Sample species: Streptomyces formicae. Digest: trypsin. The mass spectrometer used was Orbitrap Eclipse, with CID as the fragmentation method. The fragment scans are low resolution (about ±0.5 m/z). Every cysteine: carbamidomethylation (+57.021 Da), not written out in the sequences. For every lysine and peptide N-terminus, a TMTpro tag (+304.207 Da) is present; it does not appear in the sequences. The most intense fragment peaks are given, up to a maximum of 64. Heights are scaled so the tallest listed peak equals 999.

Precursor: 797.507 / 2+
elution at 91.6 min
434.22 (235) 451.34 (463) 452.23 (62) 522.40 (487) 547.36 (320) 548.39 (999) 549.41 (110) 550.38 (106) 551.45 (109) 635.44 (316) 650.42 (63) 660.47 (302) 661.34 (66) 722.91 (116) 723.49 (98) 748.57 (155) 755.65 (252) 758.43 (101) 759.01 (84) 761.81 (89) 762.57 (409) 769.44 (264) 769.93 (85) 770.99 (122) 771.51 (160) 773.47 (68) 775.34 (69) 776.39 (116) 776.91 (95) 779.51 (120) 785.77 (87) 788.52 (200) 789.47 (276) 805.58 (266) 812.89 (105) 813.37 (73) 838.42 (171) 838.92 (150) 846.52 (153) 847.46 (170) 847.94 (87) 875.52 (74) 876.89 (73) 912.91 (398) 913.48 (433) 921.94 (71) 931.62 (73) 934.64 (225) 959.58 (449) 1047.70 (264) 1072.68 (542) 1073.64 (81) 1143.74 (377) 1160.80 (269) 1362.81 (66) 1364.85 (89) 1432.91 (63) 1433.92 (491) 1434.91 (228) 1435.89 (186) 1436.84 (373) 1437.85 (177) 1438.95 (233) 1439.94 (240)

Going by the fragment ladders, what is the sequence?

Converting the precursor at m/z 797.507 (2+) to neutral mass gives 1592.999 Da.

From a start of water plus a proton (19.018), the y ions read from the C-terminal end:
y1 451.34: +432.32 = K(+304.21)
y2 522.40: +71.06 = A
y3 635.44: +113.04 = L/I
y4 748.57: +113.13 = L/I
y5 805.58: +57.01 = G
y6 934.64: +129.06 = E
y7 1047.70: +113.06 = L/I
y8 1160.80: +113.10 = L/I
Spacing between the final y ion and MH+: 433.21 = E with the terminal +304.21

From a start of one proton (1.007), the b ions read from the N-terminal end:
b1 434.22: +433.21 = E with the terminal +304.21
b2 547.36: +113.14 = L/I
b3 660.47: +113.11 = L/I
b4 789.47: +129.00 = E
b5 846.52: +57.05 = G
b6 959.58: +113.06 = L/I
b7 1072.68: +113.10 = L/I
b8 1143.74: +71.06 = A
End of the b ladder to MH+ - H2O: 432.26 = K(+304.21)

Match = EILEGLIAK, mass (calc.) = 1593.000 Da. The mass differences alone cannot distinguish L from I.

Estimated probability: 99%
Interpreted peaks: 451.34 y1, 522.40 y2, 635.44 y3, 748.57 y4, 805.58 y5, 934.64 y6, 1047.70 y7, 1160.80 y8, 434.22 b1, 547.36 b2, 660.47 b3, 789.47 b4, 846.52 b5, 959.58 b6, 1072.68 b7, 1143.74 b8, 771.51 b4-H2O, 931.62 a6, 452.23 y1 isotope, 661.34 b3 isotope, 1073.64 b7 isotope